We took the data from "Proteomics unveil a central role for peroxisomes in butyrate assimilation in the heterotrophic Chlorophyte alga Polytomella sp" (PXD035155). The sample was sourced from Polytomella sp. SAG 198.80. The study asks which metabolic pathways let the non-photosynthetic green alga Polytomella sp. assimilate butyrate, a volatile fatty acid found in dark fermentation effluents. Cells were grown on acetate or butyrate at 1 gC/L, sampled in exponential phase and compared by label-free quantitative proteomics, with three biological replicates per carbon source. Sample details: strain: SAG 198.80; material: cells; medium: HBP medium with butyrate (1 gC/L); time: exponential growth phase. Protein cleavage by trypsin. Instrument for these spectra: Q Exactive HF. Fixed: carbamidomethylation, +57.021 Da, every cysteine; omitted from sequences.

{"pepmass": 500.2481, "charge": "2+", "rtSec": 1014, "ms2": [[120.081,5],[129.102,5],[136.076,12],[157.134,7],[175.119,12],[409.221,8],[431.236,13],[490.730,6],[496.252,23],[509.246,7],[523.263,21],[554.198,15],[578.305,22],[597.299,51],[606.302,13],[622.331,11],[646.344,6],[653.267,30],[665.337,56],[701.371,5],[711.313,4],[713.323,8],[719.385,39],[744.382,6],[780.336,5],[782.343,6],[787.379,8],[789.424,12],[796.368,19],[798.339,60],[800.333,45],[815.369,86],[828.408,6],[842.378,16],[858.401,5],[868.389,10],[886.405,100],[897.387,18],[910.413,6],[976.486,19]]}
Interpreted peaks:
y1 +R: 175.119
y3 +AY: 409.221
y4 +S: 496.252
y5 +T: 597.299
y6 +W[Dioxidation]: 815.369
y7 +A: 886.405
y6-NH3: 798.339
y7-H2O: 868.389
a2: 157.134
imm. Y: 136.076
Assignment: LAW[Dioxidation]TSAYR (confidence 90%)
Chemical formula: C45H66N12O14
Monoisotopic mass: 998.4821 Da
Mass error: -0.5 ppm
Matched intensity: 46%
From protein: TRASH domain-containing protein (PPAR00522_LOCUS21984, A0A6U0ZKF8)
Position in protein: 51-58